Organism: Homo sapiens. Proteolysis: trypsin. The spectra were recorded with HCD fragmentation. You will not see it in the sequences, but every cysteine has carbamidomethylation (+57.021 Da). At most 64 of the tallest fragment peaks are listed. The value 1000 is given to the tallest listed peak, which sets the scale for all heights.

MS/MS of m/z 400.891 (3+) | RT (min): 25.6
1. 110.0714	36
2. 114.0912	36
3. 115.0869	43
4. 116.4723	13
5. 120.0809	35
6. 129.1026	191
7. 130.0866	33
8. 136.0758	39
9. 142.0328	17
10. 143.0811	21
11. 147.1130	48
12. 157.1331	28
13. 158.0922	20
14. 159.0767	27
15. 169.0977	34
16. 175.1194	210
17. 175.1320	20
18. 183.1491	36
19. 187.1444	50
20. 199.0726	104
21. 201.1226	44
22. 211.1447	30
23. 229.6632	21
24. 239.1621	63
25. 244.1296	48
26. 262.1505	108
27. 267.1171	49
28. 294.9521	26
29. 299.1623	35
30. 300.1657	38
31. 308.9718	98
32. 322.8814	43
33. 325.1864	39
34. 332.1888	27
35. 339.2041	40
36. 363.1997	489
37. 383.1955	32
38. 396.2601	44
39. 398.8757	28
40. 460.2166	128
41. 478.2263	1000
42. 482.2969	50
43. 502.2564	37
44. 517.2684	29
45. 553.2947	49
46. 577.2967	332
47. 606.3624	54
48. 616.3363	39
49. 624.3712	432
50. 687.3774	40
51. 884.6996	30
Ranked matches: {"VKVEPAVDTSR": "fair, 80%", "[+43.0058]-LEPIKVDTSR": "speculative, 5%"}
Different peptides fit this precursor.
Peaks accounted for, taking the likeliest candidate:
mz,ion
158.0922,y1-NH3
169.0977,internal PA
175.1194,y1
211.1447,b2-NH3
262.1505,y2
363.1997,y3
383.1955,internal PAVD
460.2166,y4-H2O
478.2263,y4
577.2967,y5
606.3624,b6-H2O
624.3712,b6